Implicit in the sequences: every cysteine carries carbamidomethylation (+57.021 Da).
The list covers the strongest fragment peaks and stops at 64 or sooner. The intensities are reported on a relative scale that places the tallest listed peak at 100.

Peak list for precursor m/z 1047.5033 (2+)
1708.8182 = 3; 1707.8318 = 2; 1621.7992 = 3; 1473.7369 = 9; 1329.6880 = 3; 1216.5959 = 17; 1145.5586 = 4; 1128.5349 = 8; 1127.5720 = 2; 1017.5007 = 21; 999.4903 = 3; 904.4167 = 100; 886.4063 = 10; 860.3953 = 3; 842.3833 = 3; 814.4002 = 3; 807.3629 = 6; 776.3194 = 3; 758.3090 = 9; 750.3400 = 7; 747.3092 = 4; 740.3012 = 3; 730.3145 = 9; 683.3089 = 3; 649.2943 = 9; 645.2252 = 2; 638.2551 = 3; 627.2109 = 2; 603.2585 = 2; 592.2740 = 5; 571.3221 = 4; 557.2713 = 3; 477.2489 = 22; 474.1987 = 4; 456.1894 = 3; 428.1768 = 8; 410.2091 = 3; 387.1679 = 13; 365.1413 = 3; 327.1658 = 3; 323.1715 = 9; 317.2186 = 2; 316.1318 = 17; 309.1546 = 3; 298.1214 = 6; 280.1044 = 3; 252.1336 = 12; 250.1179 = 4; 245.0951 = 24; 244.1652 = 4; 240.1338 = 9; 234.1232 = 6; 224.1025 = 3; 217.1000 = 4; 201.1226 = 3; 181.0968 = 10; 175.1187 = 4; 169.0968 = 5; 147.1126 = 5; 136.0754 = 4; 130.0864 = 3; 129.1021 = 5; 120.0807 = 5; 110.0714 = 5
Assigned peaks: 147.1126 [y1] | 317.2186 [y3] | 477.2489 [y4] | 592.2740 [y5] | 649.2943 [y6] | 750.3400 [y7] | 807.3629 [y8] | 904.4167 [y9] | 1017.5007 [y10] | 1145.5586 [y11] | 1216.5959 [y12] | 1329.6880 [y13] | 1473.7369 [y15] | 1707.8318 [y17] | 245.0951 [b2] | 316.1318 [b3] | 387.1679 [b4] | 474.1987 [b5] | 129.1021 [y1-18] | 130.0864 [y1-17] | 886.4063 [y9-18] | 999.4903 [y10-18] | 1128.5349 [y11-17] | 181.0968 [b2-64] | 252.1336 [b3-64] | 298.1214 [b3-18] | 323.1715 [b4-64] | 456.1894 [b5-18] | 557.2713 [b6-64] | 603.2585 [b6-18] | 747.3092 [b8-18] | 860.3953 [b9-18] | 217.1000 [a2] | 169.0968 [int. PA] | 201.1226 [int. SI] | 240.1338 [int. PAA] | 327.1658 [int. PAAS] | 428.1768 [int. PGTGD] | 120.0807 [Imm-F]
Suggested sequence: M[+15.9949]PAASFGSIAQLPGTGDCGIK
Confidence in the match: very high
Mods: oxidation on M1
Molecular formula: C89H144N24O30S2
Precursor mass error: -0.1 ppm
Explained intensity: 81%
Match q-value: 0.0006

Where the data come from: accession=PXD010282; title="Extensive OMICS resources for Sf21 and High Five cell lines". Species listed for the study: Spodoptera frugiperda and Trichoplusia ni. Conditions of this sample: strain: Sf21; material: cells; extract: tryptic peptides, high pH reversed-phase prefractionated; method: MaxQuant Andromeda peak list, HCD FTMS. Digestion enzyme: trypsin. Processing: isotope clusters collapsed and converted to charge 1; other peaks left as measured.